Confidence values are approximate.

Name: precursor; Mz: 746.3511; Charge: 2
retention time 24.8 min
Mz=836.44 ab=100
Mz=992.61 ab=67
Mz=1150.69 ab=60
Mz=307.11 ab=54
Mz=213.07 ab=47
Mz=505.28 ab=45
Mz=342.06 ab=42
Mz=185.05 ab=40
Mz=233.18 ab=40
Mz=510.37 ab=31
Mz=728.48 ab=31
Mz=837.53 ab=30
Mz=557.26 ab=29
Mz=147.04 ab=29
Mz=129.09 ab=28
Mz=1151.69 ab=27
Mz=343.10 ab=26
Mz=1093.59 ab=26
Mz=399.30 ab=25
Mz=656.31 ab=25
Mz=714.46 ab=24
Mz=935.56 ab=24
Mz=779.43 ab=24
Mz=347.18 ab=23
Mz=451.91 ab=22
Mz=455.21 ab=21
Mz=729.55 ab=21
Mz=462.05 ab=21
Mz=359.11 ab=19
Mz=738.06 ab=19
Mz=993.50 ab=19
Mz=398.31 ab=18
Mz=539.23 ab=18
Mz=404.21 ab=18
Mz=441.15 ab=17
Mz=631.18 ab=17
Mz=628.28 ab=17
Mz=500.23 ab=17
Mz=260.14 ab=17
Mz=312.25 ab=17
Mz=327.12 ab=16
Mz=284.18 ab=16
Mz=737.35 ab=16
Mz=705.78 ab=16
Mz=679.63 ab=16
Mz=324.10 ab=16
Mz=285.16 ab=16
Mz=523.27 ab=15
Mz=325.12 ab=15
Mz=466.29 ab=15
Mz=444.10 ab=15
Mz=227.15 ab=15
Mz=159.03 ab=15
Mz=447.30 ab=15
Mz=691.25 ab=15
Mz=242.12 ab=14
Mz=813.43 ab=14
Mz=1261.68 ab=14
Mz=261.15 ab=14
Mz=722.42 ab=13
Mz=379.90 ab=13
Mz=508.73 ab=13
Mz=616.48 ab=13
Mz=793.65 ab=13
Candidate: DPEGTGVGGPDYSIK, confident
Calculated monoisotopic mass: 1490.6889 Da | Precursor mass error: -0.8 ppm | Share of listed intensity explained: 54% | Bond coverage: 12 of 14 | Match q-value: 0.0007 | Organism: Ruminiclostridium cellulolyticum
Labelled peaks:
Mz=836.44 ab=100 ann=y8
Mz=992.61 ab=67 ann=y10
Mz=1150.69 ab=60 ann=y12
Mz=307.11 ab=54 ann=?
Mz=213.07 ab=47 ann=b2
Mz=505.28 ab=45 ann=?
Mz=342.06 ab=42 ann=b3
Mz=185.05 ab=40 ann=a2
Mz=233.18 ab=40 ann=?
Mz=510.37 ab=31 ann=y4
Mz=728.48 ab=31 ann=?
Mz=837.53 ab=30 ann=y8 M+1
Mz=557.26 ab=29 ann=b6
Mz=147.04 ab=29 ann=y1
Mz=129.09 ab=28 ann=y1-H2O
Mz=1151.69 ab=27 ann=y12 M+1
Mz=343.10 ab=26 ann=?
Mz=1093.59 ab=26 ann=y11
Mz=399.30 ab=25 ann=b4
Mz=656.31 ab=25 ann=b7
Mz=714.46 ab=24 ann=?
Mz=935.56 ab=24 ann=y9
Mz=779.43 ab=24 ann=y7
Mz=347.18 ab=23 ann=y3
Mz=451.91 ab=22 ann=?
Mz=455.21 ab=21 ann=?
Mz=729.55 ab=21 ann=?
Mz=462.05 ab=21 ann=?
Mz=359.11 ab=19 ann=?
Mz=738.06 ab=19 ann=?
Mz=993.50 ab=19 ann=y10 M+1
Mz=398.31 ab=18 ann=?
Mz=539.23 ab=18 ann=b6-H2O
Mz=404.21 ab=18 ann=?
Mz=441.15 ab=17 ann=?
Mz=631.18 ab=17 ann=?
Mz=628.28 ab=17 ann=a7
Mz=500.23 ab=17 ann=b5
Mz=260.14 ab=17 ann=y2
Mz=312.25 ab=17 ann=?
Mz=327.12 ab=16 ann=?
Mz=284.18 ab=16 ann=?
Mz=737.35 ab=16 ann=precursor-H2O++
Mz=705.78 ab=16 ann=?
Mz=679.63 ab=16 ann=?
Mz=324.10 ab=16 ann=b3-H2O
Mz=285.16 ab=16 ann=?
Mz=523.27 ab=15 ann=?
Mz=325.12 ab=15 ann=?
Mz=466.29 ab=15 ann=?
Mz=444.10 ab=15 ann=?
Mz=227.15 ab=15 ann=?
Mz=159.03 ab=15 ann=?
Mz=447.30 ab=15 ann=?
Mz=691.25 ab=15 ann=?
Mz=242.12 ab=14 ann=y2-H2O
Mz=813.43 ab=14 ann=?
Mz=1261.68 ab=14 ann=y13-H2O
Mz=261.15 ab=14 ann=?
Mz=722.42 ab=13 ann=y6
Mz=379.90 ab=13 ann=?
Mz=508.73 ab=13 ann=?
Mz=616.48 ab=13 ann=?
Mz=793.65 ab=13 ann=?

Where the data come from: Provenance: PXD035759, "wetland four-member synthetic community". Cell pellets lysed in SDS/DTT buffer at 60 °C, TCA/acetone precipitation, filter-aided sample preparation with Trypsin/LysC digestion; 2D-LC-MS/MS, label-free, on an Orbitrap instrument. The sample: organism: Ruminiclostridium cellulolyticum + Desulfovibrio vulgaris + Methanospirillum hungatei + Methanosaeta concilii; strain: H10 + Hildenborough + JF-1 + GP6; material: cells (quad-culture cell pellet); medium: modified VM medium with 10 g/L cellulose. The digesting enzyme was trypsin. MS/MS on LTQ Orbitrap Elite, fragmentation by HCD. Fragment masses are of low resolution, good to about 0.5 m/z.